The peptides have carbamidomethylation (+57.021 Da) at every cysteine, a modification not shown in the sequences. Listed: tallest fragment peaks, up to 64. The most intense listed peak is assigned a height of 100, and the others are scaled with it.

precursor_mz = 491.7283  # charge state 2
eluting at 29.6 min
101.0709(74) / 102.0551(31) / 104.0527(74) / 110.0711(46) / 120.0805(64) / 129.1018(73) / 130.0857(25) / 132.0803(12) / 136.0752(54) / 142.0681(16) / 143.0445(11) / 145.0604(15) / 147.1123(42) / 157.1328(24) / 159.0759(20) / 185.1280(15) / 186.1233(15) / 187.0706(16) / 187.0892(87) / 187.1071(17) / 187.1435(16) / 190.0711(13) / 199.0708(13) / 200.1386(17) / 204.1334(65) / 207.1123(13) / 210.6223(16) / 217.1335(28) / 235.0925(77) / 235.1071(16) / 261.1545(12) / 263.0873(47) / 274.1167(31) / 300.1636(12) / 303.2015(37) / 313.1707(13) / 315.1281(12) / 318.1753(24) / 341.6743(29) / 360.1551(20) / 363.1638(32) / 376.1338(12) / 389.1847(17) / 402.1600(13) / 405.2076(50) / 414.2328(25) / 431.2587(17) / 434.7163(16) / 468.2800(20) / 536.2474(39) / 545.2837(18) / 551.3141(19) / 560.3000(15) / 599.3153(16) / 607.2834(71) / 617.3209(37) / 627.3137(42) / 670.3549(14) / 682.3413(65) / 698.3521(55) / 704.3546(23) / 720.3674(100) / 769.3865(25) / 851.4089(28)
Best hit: MMLAMSGGGK - confident
Modifications: none | Calculated monoisotopic mass: 981.4446 Da | Intensity explained: 38% | Backbone bonds with an ion: 9 of 9 | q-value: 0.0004 | Protein match: Calmodulin-like (LOC116305663, A0A6P8IVY9) | Order taken from the database: none
Identified fragments: imm(M) 104.0527 | y1-H2O 129.1018 | y1-NH3 130.0857 | y1 147.1123 | y2-H2O 186.1233 | y2-NH3 187.1071 | y2 204.1334 | a2 235.0925 | y3 261.1545 | b2 263.0873 | y4-H2O 300.1636 | y4 318.1753 | y5 405.2076 | y6 536.2474 | y7 607.2834 | y8 720.3674 | y9 851.4089

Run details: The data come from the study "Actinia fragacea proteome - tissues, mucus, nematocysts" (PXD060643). The biological source of the sample is Actinia fragacea. For digestion, trypsin was used. Which instrument and fragmentation? Q Exactive HF and HCD.